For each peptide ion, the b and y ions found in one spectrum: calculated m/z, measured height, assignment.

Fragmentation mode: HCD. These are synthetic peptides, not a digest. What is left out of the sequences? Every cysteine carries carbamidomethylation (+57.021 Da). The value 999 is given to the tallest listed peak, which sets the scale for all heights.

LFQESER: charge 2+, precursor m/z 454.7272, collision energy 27
175.1190 55 y1
261.1598 158 b2
304.1616 18 y2
324.6510 55 y5++
389.2183 28 b3
391.1936 132 y3
398.1852 111 y6++
518.2609 5 b4
520.2361 319 y4
648.2947 999 y5
795.3632 269 y6

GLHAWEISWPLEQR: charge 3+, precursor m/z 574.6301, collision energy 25
175.1190 17 y1
303.1775 32 y2
308.1717 17 b3
321.6821 638 y5++
347.6690 5 b6++
379.2088 29 b4
404.2110 15 b7++
414.7218 88 y6++
432.2201 70 y3
447.7271 25 b8++
540.7667 14 b9++
545.3042 108 y4
565.2881 27 b5
589.2931 5 b10++
642.3569 999 y5
694.3307 119 b6
807.4148 138 b7
828.4363 62 y6
894.4468 261 b8
915.4683 64 y7
1080.5261 65 b9

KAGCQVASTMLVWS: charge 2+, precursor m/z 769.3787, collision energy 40
106.0499 124 y1
200.1394 158 b2
292.1292 999 y2
358.1814 241 b7++
452.2213 96 b9++
545.2501 349 b5
644.3185 674 b6
715.3556 539 b7
736.3698 63 y6
802.3876 246 b8
903.4353 912 b9
1034.4757 848 b10
1147.5598 384 b11
1246.6283 71 b12

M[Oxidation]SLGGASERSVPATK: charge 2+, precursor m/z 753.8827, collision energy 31
147.1128 214 y1
235.0747 357 b2
248.1605 385 y2
319.1976 61 y3
348.1588 263 b3
405.1802 24 b4
416.2504 999 y4
496.7269 36 b10++
533.2388 23 b6
546.2611 37 b11++
551.7962 39 y11++
580.3069 108 y12++
636.8489 189 y13++
680.3650 98 y14++
758.4519 68 y7
887.4945 61 y8
905.4146 30 b9
974.5266 149 y9
992.4466 65 b10
1045.5636 91 y10
1091.5150 665 b11
1102.5851 165 y11
1159.6066 623 y12
1259.6049 170 b13
1272.6907 146 y13
1359.7227 81 y14
1360.6526 102 b14

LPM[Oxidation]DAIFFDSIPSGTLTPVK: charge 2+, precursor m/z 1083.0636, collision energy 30
147.1128 92 y1
211.1441 63 b2
246.1812 22 y2
343.2340 483 y3
358.1795 63 b3
444.2816 171 y4
473.2065 165 b4
544.2436 750 b5
557.3657 26 y5
657.3276 333 b6
715.4349 36 y7
802.4669 42 y8
804.3961 120 b7
899.5197 999 y9
951.4645 61 b8
1012.6037 66 y10
1026.5215 143 y19++
1066.4915 61 b9
1099.6357 269 y11
1153.5234 49 b10
1214.6627 353 y12
1266.6075 64 b11
1361.7311 416 y13
1508.7996 648 y14
1621.8835 181 y15
1692.9207 42 y16
1807.9476 43 y17

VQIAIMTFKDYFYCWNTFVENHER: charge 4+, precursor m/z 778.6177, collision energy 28
175.1190 135 y1
228.1343 867 b2
304.1616 106 y2
341.2183 345 b3
392.1908 109 y6++
412.2554 379 b4
441.2205 64 y3
516.2489 107 y8++
525.3395 133 b5
552.2404 109 y12+++
555.2634 148 y4
573.2703 80 y9++
666.3100 357 y10++
684.3060 339 y5
746.3253 334 y11++
783.3744 318 y6
785.6811 76 y17+++
819.3636 197 y18+++
827.8570 246 y12++
863.0438 321 y19+++
900.7385 326 y20+++
901.3912 999 y13++
924.4175 997 y21+++
930.4428 362 y7
962.1122 502 y22+++
1031.4905 222 y8
1145.5334 191 y9
1228.5419 99 y18++
1294.0621 91 y19++
1331.6127 118 y10

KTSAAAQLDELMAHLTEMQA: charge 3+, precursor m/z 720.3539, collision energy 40
218.1135 546 y2
230.1499 184 b2
265.6503 177 b6++
317.1819 103 b3
349.1540 94 y3
388.2191 230 b4
459.2562 801 b5
530.2933 974 b6
658.3519 999 b7
734.3666 794 b14++
771.4359 364 b8
790.9087 265 b15++
841.4326 248 b16++
886.4629 436 b9
905.9538 335 b17++
1015.5055 566 b10
1128.5895 449 b11
1259.6300 185 b12
1330.6671 487 b13

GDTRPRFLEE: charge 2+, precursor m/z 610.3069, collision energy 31
148.0604 30 y1
173.0557 2 b2
274.1034 2 b3
277.1030 14 y2
342.1828 7 b6++
390.1871 2 y3
395.7083 2 y6++
415.7170 5 b7++
430.2045 15 b4
472.2591 5 b8++
473.7589 4 y7++
524.2827 999 y8++
536.7803 28 b9++
683.3583 3 b6
790.4094 42 y6
830.4268 3 b7

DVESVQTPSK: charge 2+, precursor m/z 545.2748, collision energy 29
147.1128 54 y1
215.1026 601 b2
234.1448 45 y2
280.6556 10 y5++
330.1898 12 y6++
331.1976 473 y3
344.1452 117 b3
431.1772 51 b4
432.2453 283 y4
438.2271 12 y8++
487.7613 19 y9++
530.2457 13 b5
560.3038 255 y5
659.3723 196 y6
746.4043 660 y7
759.3519 11 b7
875.4469 999 y8

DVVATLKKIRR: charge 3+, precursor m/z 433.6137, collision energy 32
175.1190 96 y1
215.1026 152 b2
286.7032 4 y4++
314.1711 17 b3
331.2201 5 y2
350.7507 23 y5++
407.2927 37 y6++
444.3041 15 y3
457.8165 167 y7++
493.3351 579 y8++
542.8693 999 y9++
572.3991 28 y4
592.4035 8 y10++
700.4941 17 y5
813.5781 6 y6
914.6258 4 y7
968.6139 2 b9